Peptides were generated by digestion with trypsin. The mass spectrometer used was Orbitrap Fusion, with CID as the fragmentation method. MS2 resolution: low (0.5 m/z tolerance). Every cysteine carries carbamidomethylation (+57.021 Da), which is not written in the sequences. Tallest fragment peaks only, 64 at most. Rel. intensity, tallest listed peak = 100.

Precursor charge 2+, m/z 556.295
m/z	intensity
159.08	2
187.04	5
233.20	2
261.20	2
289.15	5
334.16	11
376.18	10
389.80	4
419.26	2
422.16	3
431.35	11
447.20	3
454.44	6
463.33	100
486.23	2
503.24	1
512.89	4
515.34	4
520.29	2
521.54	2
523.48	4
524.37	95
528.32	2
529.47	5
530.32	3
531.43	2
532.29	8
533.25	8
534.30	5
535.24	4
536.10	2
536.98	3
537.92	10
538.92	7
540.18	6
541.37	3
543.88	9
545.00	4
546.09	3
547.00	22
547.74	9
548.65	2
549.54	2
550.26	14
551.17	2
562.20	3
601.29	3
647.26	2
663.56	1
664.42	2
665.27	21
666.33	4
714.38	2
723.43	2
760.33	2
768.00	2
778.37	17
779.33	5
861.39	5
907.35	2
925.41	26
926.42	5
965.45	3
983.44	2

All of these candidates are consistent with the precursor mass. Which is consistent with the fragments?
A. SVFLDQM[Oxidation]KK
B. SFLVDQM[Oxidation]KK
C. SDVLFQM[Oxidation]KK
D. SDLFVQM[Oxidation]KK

Final answer: A, SVFLDQM[Oxidation]KK. The number of matched b and y ions is 13 for A, 7 for B, 5 for C and 6 for D.

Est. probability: 99%
What each peak is: y7++ at 463.33, y7 at 925.41, precursor-H2O++ at 547.00, y5 at 665.27, y6 at 778.37, y4 at 550.26, b3 at 334.16, y4-NH3 at 533.25, y4-H2O at 532.29, y7 isotope at 926.42, y6 isotope at 779.33, b2 at 187.04, y5 isotope at 666.33, y6++ at 389.80, y8++ at 512.89, b4 at 447.20, b5 at 562.20, b8 at 965.45, y3 at 422.16, a2 at 159.08, y7-H2O at 907.35, y4 isotope at 551.17